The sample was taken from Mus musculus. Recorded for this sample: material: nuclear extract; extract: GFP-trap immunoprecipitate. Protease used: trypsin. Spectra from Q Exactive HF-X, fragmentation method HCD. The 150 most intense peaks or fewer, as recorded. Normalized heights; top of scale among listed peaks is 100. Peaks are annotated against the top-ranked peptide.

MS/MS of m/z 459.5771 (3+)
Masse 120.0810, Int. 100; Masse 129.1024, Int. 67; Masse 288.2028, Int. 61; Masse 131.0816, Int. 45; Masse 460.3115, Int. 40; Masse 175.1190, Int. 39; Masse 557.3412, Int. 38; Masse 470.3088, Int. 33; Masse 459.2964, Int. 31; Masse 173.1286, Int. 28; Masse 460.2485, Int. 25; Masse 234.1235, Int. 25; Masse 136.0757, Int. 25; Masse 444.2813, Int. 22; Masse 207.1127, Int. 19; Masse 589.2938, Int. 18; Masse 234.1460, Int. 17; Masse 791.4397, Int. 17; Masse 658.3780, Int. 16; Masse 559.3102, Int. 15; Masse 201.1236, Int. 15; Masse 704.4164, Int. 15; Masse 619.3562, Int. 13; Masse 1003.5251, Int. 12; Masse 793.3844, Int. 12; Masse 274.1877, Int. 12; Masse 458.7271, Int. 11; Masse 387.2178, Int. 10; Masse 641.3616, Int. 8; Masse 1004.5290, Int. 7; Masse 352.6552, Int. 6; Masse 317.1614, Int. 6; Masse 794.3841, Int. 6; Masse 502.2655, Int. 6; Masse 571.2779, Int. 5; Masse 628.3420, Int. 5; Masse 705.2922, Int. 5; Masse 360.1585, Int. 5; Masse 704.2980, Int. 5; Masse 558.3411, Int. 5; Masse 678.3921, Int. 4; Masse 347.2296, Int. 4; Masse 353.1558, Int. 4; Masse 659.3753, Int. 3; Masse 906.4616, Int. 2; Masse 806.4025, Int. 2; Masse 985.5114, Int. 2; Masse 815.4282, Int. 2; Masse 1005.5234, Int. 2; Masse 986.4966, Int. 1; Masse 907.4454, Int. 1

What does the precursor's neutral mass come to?
The expression (m/z − 1.00728) × 3 evaluates to 1375.709 Da.

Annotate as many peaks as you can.
y1 +R	175.1190
y2 +L	288.2028
y5 +EGD	589.2938
y7 +GF	793.3844
y8 +I	906.4616
y9 +P	1003.5251
y9++	502.2655
b7	641.3616
y5-H2O	571.2779
y9-H2O	985.5114
y9-NH3	986.4966
a2	131.0816
F immonium	120.0810
y7 13C	794.3841
y9 13C	1004.5290
y9 13C2	1005.5234

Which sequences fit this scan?
SASKPIGFEGDLR (very strong, 99%)

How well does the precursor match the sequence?
From the calculated m/z, 459.5771, an error of -0.1 ppm follows.

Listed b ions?
b7.

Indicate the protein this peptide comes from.
Actin-related protein 8 (Actr8, Q8R2S9), residues 444 to 456.